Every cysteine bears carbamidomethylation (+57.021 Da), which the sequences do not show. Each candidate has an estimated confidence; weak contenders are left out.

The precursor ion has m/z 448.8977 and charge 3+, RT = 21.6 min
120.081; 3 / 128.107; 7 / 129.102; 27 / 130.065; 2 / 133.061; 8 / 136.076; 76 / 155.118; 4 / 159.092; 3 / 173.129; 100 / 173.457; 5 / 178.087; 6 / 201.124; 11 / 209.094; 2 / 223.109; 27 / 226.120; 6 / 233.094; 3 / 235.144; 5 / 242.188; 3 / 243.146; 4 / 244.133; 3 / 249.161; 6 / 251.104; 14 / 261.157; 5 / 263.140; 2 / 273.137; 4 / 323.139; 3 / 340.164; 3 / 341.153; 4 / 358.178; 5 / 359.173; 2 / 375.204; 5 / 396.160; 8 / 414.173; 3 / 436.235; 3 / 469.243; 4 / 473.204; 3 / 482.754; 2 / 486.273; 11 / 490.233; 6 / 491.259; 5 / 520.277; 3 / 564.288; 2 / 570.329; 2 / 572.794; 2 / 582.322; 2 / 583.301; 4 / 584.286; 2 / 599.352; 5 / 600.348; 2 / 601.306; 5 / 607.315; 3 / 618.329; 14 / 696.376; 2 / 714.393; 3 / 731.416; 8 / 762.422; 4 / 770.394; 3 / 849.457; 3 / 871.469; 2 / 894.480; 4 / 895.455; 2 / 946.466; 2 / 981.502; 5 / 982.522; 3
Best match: TVYSYIKDNKN
Estimated probability: 0.99
Formula: C60H93N15O20
Calculated monoisotopic mass: 1343.6721 Da
Intensity explained: 69%
Bond coverage: 9 of 10
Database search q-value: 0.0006
From protein: Probable cytosol aminopeptidase (pepA, Q8RHT8)
Residues: 468-478
Neutral mass: 1343.671 Da
Fragment ions: 133.061 y1, 136.076 Y immonium, 173.129 a2, 201.124 b2, 223.109 int YS-CO, 233.094 int YS-H2O, 242.188 int IK, 244.133 y2-NH3, 251.104 int YS, 261.157 y2, 263.140 int VY, 358.178 y3-NH3, 375.204 y3, 396.160 int YSY-H2O, 414.173 int YSY, 473.204 y4-NH3, 486.273 int KDNK, 490.233 y4, 491.259 y8^2, 572.794 y9^2, 601.306 y5-NH3, 618.329 y5, 714.393 y6-NH3, 731.416 y6, 894.480 y7, 981.502 y8

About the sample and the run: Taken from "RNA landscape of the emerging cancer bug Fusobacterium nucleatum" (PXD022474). Derived from Fusobacterium nucleatum subsp. nucleatum ATCC 23726. Sample conditions: strain: ATCC 23726. The digesting enzyme was trypsin. These are HCD spectra acquired on Orbitrap Fusion.